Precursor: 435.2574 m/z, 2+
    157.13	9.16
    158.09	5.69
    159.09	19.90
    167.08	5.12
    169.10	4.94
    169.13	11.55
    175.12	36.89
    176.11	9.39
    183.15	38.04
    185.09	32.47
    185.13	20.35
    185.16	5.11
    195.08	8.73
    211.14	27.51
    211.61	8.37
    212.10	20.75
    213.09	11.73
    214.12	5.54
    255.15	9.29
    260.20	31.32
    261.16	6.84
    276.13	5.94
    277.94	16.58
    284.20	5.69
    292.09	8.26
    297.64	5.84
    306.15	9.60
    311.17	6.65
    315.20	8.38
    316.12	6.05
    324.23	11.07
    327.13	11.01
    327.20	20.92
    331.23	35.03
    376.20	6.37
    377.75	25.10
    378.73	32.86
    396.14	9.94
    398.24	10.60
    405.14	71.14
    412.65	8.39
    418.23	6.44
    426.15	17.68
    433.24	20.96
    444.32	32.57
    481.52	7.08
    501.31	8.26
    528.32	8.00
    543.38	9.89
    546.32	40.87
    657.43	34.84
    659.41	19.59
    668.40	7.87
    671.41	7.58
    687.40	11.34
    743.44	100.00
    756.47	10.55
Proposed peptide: DPNVLAIK, probability 99%
PTMs: none; Intensity explained: 28%; Backbone bonds with an ion: 6 of 7; Source protein: Polyphosphate kinase (ppk, P0DP44); Protein positions: 363-370; Taxon: Pseudomonas aeruginosa; Precursor neutral mass: 868.500 Da
Annotation: 260.20 [y2]; 331.23 [y3]; 444.32 [y4]; 543.38 [y5]; 657.43 [y6]; 377.75 [y7(2+)]; 213.09 [b2]; 327.13 [b3]; 195.08 [b2-H2O]; 185.09 [a2]; 284.20 [internal VLA]; 311.17 [internal PNV]; 327.20 [internal NVL]; 398.24 [internal NVLA]

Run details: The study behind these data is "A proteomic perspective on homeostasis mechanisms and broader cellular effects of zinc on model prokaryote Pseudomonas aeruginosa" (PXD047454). The biological source of the sample is Pseudomonas aeruginosa PAO1. Experimental condition: material: cells; medium: M9 minimal medium; time: 16 h (mid-log phase). The protein sample was treated with trypsin for digestion. Spectra were acquired on Q Exactive.